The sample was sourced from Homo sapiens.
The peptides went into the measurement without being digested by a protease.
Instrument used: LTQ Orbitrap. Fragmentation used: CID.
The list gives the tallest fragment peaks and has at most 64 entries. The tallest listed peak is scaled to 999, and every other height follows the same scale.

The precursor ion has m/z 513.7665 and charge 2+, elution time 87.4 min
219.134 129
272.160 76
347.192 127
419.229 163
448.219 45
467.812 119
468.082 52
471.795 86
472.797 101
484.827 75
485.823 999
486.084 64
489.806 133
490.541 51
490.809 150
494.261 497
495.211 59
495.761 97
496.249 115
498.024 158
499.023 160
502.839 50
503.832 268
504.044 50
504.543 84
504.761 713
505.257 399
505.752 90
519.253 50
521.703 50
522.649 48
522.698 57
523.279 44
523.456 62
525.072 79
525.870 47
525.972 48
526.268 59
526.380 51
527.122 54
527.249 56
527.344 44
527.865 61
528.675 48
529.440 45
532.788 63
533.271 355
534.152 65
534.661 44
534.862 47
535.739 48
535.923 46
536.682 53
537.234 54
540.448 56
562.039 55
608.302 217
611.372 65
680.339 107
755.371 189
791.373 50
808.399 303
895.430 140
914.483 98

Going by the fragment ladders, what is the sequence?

For the precursor at m/z 513.7665 in charge state 2+, the neutral mass is 1025.518 Da.

y-ion ladder, read starting at the C-terminus, from H2O plus a proton (19.018):
y2 219.134: +200.116 = a gap that may be L/I + S, or T + V (this step gives no order)
y3 347.192: +128.058 = Q
y4 494.261: +147.069 = F
y5 608.302: +114.041 = N
y6 755.371: +147.069 = F
Subtracting the last y ion from MH+: 271.15 = a stretch that the mass alone does not identify

Stepping through the b ions from the N-terminus, beginning from a proton (1.007):
b(n) 272.160: +271.153 = a stretch that the mass alone does not identify
b(n) 419.229: +147.069 = F
b(n) 533.271: +114.042 = N
b(n) 680.339: +147.068 = F
b(n) 808.399: +128.060 = Q
b(n) 895.430: +87.031 = S
What is left from the last b ion to MH+ less water: 113.09 = L/I

Reading, N- to C-terminus: [271.153 Da]FNFQSL (unresolved stretches are given as masses). L is written for L/I.

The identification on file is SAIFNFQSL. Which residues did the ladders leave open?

271.153: SAI, 271.153 by calculation
Total: 1025.518 Da calculated, 1025.518 Da from the precursor.

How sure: 99%
Peak labels:
- 219.134: y2
- 347.192: y3
- 494.261: y4
- 608.302: y5
- 755.371: y6
- 272.160: b3
- 419.229: b4
- 533.271: b5
- 680.339: b6
- 808.399: b7
- 895.430: b8
- 791.373: b7-NH3
- 504.761: p-H2O²⁺
- 505.257: p-NH3²⁺